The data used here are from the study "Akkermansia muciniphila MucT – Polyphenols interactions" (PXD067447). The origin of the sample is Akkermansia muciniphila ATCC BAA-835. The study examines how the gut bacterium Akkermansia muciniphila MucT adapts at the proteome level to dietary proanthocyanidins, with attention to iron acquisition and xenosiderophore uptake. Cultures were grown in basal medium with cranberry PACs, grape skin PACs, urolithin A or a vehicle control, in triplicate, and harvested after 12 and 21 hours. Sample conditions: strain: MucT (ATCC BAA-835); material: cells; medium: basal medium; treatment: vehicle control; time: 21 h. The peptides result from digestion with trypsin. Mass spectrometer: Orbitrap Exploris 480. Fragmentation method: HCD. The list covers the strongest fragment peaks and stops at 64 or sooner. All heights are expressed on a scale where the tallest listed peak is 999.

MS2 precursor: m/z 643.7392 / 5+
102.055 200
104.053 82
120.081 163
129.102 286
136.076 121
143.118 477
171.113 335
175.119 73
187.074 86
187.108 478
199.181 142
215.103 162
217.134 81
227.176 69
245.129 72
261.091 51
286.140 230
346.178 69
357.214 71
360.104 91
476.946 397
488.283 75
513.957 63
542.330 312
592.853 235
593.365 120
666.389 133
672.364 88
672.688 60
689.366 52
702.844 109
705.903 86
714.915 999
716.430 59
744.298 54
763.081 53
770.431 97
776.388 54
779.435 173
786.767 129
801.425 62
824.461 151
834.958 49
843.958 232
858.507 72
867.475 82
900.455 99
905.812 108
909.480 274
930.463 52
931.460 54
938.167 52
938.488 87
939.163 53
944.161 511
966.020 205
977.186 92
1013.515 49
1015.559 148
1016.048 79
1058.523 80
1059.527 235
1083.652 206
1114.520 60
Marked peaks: y12²⁺ (714.915), y24³⁺ (944.161), DV-CO internal (187.108), a2 (143.118), y12³⁺ (476.946), b2 (171.113), y9²⁺ (542.330), y15²⁺ (909.480), y10²⁺ (592.853), y14²⁺ (843.958), b3 (286.140), y9 (1083.652), y16²⁺ (966.020), immonium E (102.055), y13²⁺ (779.435), immonium F (120.081), DV internal (215.103), y21³⁺ (824.461), y17²⁺ (1015.559), y11²⁺ (666.389), y20³⁺ (786.767), y23³⁺ (905.812), y13-H2O²⁺ (770.431), y25³⁺ (977.186), DDE internal (360.104), y12-H2O²⁺ (705.903), y22³⁺ (867.475), immonium M (104.053), PF-CO internal (217.134), y4 (488.283), y1 (175.119), PF internal (245.129), y7 (858.507), EKV internal (357.214), PFT internal (346.178), b7 (744.298), y19³⁺ (763.081), ME internal (261.091), y14-H2O²⁺ (834.958)
Possible identities:
1) VADVDDELAEKVLMEEPFTPKELKEAIR - 99%
Formula: C142H232N34O48S
Precursor error: +3.6 ppm
Explained intensity: 77%
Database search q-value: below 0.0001
From protein: Elongation factor G (fusA, B2UMU2)
Protein positions: 241-268
Taxon: Akkermansia muciniphila
Precursor neutral mass: 3213.660 Da
Residues whose order the peaks leave open: V1-A2, E10-K11, P20-K21, E22-K24, E25-I27